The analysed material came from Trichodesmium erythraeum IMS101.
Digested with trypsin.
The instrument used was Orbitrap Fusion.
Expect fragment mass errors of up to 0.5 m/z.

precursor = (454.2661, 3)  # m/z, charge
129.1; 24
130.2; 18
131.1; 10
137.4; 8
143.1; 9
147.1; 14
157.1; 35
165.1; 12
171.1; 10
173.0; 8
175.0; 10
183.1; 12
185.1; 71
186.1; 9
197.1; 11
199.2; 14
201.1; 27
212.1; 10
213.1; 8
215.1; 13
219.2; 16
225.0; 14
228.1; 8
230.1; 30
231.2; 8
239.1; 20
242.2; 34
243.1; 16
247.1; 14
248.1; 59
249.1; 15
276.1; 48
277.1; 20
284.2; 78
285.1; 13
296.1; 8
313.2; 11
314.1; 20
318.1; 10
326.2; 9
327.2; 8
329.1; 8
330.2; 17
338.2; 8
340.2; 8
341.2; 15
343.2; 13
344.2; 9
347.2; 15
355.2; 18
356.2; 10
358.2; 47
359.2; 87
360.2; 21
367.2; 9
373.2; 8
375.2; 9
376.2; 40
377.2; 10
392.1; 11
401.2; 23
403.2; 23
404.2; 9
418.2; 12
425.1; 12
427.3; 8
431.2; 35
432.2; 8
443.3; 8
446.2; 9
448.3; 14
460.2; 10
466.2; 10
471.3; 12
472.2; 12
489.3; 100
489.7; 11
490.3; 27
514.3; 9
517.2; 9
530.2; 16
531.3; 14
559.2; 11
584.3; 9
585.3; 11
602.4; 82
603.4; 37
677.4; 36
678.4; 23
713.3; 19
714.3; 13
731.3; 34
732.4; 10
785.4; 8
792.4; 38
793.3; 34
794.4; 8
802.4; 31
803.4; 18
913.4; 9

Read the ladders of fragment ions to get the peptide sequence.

With a charge of 3+, the precursor at m/z 454.2661 amounts to 1359.776 Da as a neutral molecule.

y ladder, starting at 19.018 for water plus a proton, read from the C-terminus:
y1 147.1: +128.1 = K/Q
y2 248.1: +101.0 = T
y3 376.2: +128.1 = K/Q
y4 489.3: +113.1 = L/I
y5 602.4: +113.1 = L/I
y6 731.3: +128.9 = E
y7 802.4: +71.1 = A
Step from the final y ion to the whole peptide (MH+): 558.4 = an open gap

b series, read from the N-terminus, beginning at a proton (1.007):
b2 185.1: +184.1 = a gap that may be A + L/I, or P + S (this step gives no order)
b3 284.2: +99.1 = V
b4 431.2: +147.0 = F
b5 559.2: +128.0 = K/Q

That gives [184.1]VF(K/Q)AELL(K/Q)T(K/Q); these steps do not settle the rest. Any L could be I.

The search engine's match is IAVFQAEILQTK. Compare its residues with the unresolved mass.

IA weighs 184.121, for the gap of 184.1.
The peptide's calculated mass is 1359.776 Da.

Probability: 0.99
Fragment annotation:
| m/z | ion |
|---|---|
| 147.1 | y1+ +K |
| 248.1 | y2+ +T |
| 376.2 | y3+ +Q |
| 489.3 | y4+ +L |
| 602.4 | y5+ +I |
| 731.3 | y6+ +E |
| 802.4 | y7+ +A |
| 185.1 | b2+ +IA |
| 284.2 | b3+ +V |
| 431.2 | b4+ +F |
| 559.2 | b5+ +Q |
| 129.1 | y1-H2O+ |
| 230.1 | y2-H2O+ |
| 359.2 | y3-NH3+ |
| 471.3 | y4-H2O+ |
| 472.2 | y4-NH3+ |
| 584.3 | y5-H2O+ |
| 585.3 | y5-NH3+ |
| 785.4 | y7-NH3+ |
| 157.1 | a2+ |
| 360.2 | y3-NH3+ M+1 |
| 377.2 | y3+ M+1 |
| 432.2 | b4+ M+1 |
| 603.4 | y5+ M+1 |
| 732.4 | y6+ M+1 |
| 803.4 | y7+ M+1 |